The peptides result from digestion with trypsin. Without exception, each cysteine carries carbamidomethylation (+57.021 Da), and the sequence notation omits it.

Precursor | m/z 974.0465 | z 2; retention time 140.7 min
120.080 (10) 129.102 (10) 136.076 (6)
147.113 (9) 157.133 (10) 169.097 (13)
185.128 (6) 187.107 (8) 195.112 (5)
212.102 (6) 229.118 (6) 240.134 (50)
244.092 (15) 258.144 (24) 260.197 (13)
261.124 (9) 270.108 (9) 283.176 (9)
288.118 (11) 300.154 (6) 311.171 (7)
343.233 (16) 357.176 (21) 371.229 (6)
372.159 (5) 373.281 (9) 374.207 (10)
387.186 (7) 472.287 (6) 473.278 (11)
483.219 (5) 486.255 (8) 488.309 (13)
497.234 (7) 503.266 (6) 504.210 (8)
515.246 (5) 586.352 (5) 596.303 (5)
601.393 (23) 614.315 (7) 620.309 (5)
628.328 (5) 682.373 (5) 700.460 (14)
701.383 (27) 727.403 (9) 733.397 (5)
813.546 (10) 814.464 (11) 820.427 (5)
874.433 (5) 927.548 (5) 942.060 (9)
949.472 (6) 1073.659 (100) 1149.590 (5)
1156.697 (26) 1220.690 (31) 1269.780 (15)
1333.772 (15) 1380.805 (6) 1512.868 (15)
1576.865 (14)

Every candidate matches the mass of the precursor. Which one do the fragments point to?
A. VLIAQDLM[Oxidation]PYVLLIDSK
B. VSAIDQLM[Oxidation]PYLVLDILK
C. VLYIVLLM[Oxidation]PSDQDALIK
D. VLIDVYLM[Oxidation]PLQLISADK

Option B, VSAIDQLM[Oxidation]PYLVLDILK. Matches among the b and y ions: 1 for A, 18 for B, 3 for C and 1 for D.

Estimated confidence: 0.99
Assigned peaks:
| m/z | ion |
|---|---|
| 129.102 | y1-H2O |
| 136.076 | Y immonium |
| 147.113 | y1 |
| 157.133 | internal AI-CO |
| 169.097 | b2-H2O |
| 185.128 | internal AI |
| 187.107 | b2 |
| 229.118 | internal ID |
| 240.134 | b3-H2O |
| 244.092 | internal DQ |
| 258.144 | b3 |
| 260.197 | y2 |
| 261.124 | internal LM[Oxidation] |
| 300.154 | internal AID |
| 343.233 | a4 |
| 357.176 | internal IDQ |
| 371.229 | b4 |
| 373.281 | y3 |
| 374.207 | internal PYL |
| 387.186 | internal SAID |
| 473.278 | internal PYLV |
| 486.255 | b5 |
| 488.309 | y4 |
| 504.210 | internal DQLM[Oxidation] |
| 596.303 | b6-H2O |
| 601.393 | y5 |
| 614.315 | b6 |
| 700.460 | y6 |
| 701.383 | internal PYLVLD |
| 727.403 | b7 |
| 813.546 | y7 |
| 874.433 | b8 |
| 1073.659 | y9 |
| 1156.697 | y10-CH4SO |
| 1220.690 | y10 |
| 1269.780 | y11-CH4SO |
| 1333.772 | y11 |
| 1512.868 | y13-CH4SO |
| 1576.865 | y13 |